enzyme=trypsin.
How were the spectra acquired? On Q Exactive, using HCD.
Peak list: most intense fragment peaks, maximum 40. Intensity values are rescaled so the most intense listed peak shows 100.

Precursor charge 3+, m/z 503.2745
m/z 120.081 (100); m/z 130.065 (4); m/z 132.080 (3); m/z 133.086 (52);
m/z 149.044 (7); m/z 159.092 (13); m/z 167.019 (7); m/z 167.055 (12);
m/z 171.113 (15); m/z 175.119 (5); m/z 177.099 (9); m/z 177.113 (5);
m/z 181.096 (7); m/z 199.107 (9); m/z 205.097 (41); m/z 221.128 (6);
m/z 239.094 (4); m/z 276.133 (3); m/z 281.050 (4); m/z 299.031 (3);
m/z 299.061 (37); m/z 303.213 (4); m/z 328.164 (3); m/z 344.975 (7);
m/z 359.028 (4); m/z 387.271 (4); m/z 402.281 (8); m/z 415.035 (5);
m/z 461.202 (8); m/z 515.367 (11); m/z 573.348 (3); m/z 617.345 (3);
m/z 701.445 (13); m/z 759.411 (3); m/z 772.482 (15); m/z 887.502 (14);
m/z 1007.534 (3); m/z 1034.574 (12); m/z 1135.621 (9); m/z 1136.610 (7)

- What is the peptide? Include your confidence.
  FGAPTFDAWIVRK
Probability: 0.99
Other contenders: none

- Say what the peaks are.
  303.213 → y2
402.281 → y3
515.367 → y4
701.445 → y5
772.482 → y6
887.502 → y7
1034.574 → y8
1135.621 → y9
205.097 → b2
276.133 → b3
177.099 → a2
171.113 → int(PT-CO)
181.096 → int(PT-H2O)
199.107 → int(PT)
461.202 → int(PTFD)
120.081 → imm F
159.092 → imm W